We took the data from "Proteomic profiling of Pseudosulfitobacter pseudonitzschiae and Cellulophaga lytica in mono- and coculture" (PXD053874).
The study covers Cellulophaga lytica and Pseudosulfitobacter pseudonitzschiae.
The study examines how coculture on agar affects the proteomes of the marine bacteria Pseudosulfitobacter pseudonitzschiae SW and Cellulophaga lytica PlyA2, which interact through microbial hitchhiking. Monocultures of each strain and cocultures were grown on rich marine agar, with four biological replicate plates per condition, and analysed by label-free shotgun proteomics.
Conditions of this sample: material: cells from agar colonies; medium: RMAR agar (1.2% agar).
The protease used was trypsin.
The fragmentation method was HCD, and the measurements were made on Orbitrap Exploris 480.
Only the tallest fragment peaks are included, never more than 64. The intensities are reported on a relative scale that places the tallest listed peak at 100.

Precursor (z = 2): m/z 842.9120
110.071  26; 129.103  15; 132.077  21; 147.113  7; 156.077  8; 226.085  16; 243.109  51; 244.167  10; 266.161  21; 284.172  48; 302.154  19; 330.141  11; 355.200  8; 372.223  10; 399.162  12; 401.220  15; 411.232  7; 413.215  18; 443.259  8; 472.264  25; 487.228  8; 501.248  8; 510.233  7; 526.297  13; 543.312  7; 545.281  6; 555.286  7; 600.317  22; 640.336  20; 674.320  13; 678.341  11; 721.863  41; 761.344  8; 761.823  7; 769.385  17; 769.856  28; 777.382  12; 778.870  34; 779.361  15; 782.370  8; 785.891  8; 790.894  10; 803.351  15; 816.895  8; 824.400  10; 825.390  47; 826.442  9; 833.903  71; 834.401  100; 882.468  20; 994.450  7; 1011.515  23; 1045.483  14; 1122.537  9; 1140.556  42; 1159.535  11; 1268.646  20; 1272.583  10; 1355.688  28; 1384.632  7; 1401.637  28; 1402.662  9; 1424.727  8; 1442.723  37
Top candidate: NQSSKEELENLEHK
Confidence: 99%
Close rivals: none in contention
Molecular formula: C69H113N21O28
Explained intensity: 69%
Protein match: Chromosome segregation protein (Celly_2408, F0RHF9)
Residues: 502-515
Taxon: Cellulophaga lytica
Neutral mass: 1683.809 Da
Residues the ladder does not order: none
Labelled peaks:
* 110.071 = imm(H)
* 129.103 = y1-H2O
* 147.113 = y1
* 226.085 = b2-NH3
* 243.109 = b2
* 266.161 = y2-H2O
* 284.172 = y2
* 330.141 = b3
* 399.162 = b4-H2O
* 413.215 = y3
* 526.297 = y4
* 640.336 = y5
* 674.320 = b6
* 678.341 = y11(2+)
* 721.863 = y12(2+)
* 761.344 = b13-NH3(2+)
* 769.385 = y6
* 769.856 = b13(2+)
* 777.382 = y13-NH3(2+)
* 785.891 = y13(2+)
* 803.351 = b7
* 833.903 = precursor-H2O(2+)
* 834.401 = precursor-NH3(2+)
* 882.468 = y7
* 1011.515 = y8
* 1045.483 = b9
* 1122.537 = y9-H2O
* 1140.556 = y9
* 1159.535 = b10
* 1268.646 = y10
* 1355.688 = y11
* 1384.632 = b12-NH3
* 1401.637 = b12
* 1424.727 = y12-H2O
* 1442.723 = y12